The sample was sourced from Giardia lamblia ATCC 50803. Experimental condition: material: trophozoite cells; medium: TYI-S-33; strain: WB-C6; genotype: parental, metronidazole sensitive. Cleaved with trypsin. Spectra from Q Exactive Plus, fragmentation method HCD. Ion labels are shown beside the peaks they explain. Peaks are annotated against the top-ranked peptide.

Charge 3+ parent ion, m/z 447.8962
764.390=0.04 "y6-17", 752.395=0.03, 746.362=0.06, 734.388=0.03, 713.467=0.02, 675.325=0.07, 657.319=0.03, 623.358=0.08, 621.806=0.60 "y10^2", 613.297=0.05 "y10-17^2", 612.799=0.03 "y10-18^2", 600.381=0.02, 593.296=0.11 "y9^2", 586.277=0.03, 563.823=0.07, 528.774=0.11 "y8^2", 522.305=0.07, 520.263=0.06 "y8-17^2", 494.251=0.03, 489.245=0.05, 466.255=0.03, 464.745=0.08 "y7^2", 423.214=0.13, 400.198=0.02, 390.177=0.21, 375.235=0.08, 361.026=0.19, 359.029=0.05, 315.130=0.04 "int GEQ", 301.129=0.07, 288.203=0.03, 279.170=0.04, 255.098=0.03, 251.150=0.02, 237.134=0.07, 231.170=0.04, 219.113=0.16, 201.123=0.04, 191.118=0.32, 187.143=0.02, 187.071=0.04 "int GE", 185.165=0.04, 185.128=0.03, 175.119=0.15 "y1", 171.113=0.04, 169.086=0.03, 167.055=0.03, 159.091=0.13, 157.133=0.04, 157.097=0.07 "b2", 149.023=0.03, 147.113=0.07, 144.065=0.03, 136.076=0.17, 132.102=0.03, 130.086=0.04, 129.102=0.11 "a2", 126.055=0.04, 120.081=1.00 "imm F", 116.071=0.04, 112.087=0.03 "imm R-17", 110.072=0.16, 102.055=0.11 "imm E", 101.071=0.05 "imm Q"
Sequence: VGEQFTAMFRR, very high
Mods: none
Elemental formula: C59H92N18O16S
Calculated monoisotopic mass: 1340.6659 Da
Precursor error: +0.6 ppm
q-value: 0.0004
Source protein: Tubulin beta chain (GL50803_00101291, A8BEI6)
Residues: 381-391